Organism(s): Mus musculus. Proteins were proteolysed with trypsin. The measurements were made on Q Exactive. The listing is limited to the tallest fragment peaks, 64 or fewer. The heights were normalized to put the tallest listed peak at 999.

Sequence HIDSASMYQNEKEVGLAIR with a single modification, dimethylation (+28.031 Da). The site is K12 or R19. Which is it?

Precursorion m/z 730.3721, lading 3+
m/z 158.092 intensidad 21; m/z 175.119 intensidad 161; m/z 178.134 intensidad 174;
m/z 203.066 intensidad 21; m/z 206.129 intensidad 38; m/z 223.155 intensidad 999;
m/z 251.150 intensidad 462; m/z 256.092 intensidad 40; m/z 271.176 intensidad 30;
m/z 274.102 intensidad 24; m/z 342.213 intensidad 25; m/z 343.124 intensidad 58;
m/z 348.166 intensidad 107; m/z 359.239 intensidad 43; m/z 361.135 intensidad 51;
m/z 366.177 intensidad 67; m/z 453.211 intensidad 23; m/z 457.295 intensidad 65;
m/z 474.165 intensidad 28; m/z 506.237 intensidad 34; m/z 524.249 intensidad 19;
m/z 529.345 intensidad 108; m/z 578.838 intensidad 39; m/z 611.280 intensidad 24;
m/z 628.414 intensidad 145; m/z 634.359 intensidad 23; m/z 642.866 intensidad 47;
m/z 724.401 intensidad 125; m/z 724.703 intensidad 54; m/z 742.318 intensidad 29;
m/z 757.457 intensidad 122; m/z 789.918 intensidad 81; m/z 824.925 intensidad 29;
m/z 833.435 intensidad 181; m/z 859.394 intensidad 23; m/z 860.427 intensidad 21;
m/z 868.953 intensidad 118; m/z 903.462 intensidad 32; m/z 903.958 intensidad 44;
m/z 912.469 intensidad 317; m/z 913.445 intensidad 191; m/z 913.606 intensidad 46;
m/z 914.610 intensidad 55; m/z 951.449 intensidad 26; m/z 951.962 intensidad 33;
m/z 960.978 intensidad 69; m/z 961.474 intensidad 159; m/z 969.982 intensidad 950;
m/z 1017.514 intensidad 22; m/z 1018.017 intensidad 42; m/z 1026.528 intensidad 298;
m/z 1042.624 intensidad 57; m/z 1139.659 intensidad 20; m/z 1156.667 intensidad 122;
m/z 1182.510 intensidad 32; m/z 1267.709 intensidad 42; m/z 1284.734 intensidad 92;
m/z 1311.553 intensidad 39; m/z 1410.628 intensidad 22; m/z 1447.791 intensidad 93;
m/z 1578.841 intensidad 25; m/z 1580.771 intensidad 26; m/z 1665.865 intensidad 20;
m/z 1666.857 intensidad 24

Ion(s) y1 at 175.119, y6 at 628.414 and y7 at 757.457: match for K12, no match for R19. It is on K12, making the peptide HIDSASMYQNEK[Dimethyl]EVGLAIR.

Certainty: 0.90
Labelled peaks: 175.119 is y1 +R | 359.239 is y3 +AI | 529.345 is y5 +GL | 628.414 is y6 +V | 757.457 is y7 +E | 457.295 is y8 2+ +K[Dimethyl] | 1042.624 is y9 +E | 1156.667 is y10 +N | 578.838 is y10 2+ | 1284.734 is y11 +Q | 642.866 is y11 2+ | 1447.791 is y12 +Y | 724.401 is y12 2+ | 1578.841 is y13 +M | 789.918 is y13 2+ | 1665.865 is y14 +S | 833.435 is y14 2+ | 868.953 is y15 2+ +A | 912.469 is y16 2+ +S | 969.982 is y17 2+ +D | 1026.528 is y18 2+ +I | 251.150 is b2 +HI | 366.177 is b3 +D | 453.211 is b4 +S | 524.249 is b5 +A | 611.280 is b6 +S | 742.318 is b7 +M | 859.394 is b15 2+ | 951.449 is b17 2+ +LA | 158.092 is y1-NH3 | 271.176 is y2-NH3 | 342.213 is y3-NH3 | 1267.709 is y11-NH3 | 634.359 is y11-NH3 2+ | 824.925 is y14-NH3 2+ | 903.462 is y16-H2O 2+ | 903.958 is y16-NH3 2+ | 960.978 is y17-H2O 2+ | 961.474 is y17-NH3 2+ | 1017.514 is y18-H2O 2+ | 1018.017 is y18-NH3 2+ | 348.166 is b3-H2O | 506.237 is b5-H2O | 223.155 is a2 | 724.703 is prec-NH3 3+ | 203.066 is int(DS) | 256.092 is int(DSA-H2O) | 274.102 is int(DSA) | 361.135 is int(DSAS) | 1666.857 is y14 13C